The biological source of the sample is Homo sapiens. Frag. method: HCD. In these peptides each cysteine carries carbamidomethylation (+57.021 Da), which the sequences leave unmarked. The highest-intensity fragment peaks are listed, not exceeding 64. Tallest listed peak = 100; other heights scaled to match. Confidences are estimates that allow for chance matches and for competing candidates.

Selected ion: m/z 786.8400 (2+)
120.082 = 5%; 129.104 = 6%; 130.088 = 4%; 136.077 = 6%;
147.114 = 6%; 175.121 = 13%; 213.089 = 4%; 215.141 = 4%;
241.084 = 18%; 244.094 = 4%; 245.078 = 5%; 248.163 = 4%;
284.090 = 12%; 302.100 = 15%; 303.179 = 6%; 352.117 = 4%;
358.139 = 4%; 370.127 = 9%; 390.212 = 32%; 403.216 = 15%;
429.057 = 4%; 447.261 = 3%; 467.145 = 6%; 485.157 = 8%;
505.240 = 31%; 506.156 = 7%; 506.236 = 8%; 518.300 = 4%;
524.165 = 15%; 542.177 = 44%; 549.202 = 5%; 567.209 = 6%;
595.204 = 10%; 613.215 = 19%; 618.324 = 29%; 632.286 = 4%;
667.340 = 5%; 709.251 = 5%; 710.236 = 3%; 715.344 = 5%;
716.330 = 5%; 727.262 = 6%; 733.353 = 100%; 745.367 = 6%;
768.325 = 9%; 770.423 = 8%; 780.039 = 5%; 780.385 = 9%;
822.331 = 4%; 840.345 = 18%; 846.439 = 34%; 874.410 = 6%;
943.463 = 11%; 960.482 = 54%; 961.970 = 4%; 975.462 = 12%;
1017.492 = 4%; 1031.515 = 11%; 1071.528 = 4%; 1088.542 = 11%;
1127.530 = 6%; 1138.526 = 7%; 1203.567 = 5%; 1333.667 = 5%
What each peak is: 175.121: y1 | 213.089: a2 | 241.084: b2 | 244.094: DGA internal | 245.078: ED internal | 284.090: EDG-H2O internal | 302.100: EDG internal | 303.179: y2 | 352.117: b3-H2O | 358.139: DGAN internal | 370.127: b3 | 390.212: y3 | 467.145: b4-H2O | 485.157: b4 | 505.240: y4 | 524.165: b5-H2O | 542.177: b5 | 595.204: b6-H2O | 613.215: b6 | 618.324: y5 | 709.251: b7-H2O | 710.236: b7-NH3 | 715.344: y6-H2O | 716.330: y6-NH3 | 727.262: b7 | 733.353: y6 | 822.331: b8-H2O | 840.345: b8 | 846.439: y7 | 943.463: y8-NH3 | 960.482: y8 | 1031.515: y9 | 1088.542: y10 | 1203.567: y11
Best hit: [Gln->pyro-Glu]-QEEDGANIDLDSQR, 0.99
Modified residues: cyclisation to pyroglutamate on the N-terminus; Elemental formula: C62H97N19O29; Monoisotopic mass: 1571.6700 Da; Matched intensity: 75%; Protein match: 26S proteasome regulatory subunit 6A (PSMC3, P17980); Residues: 104-117; Precursor neutral mass: 1571.665 Da; Order taken from the database: Q1-E2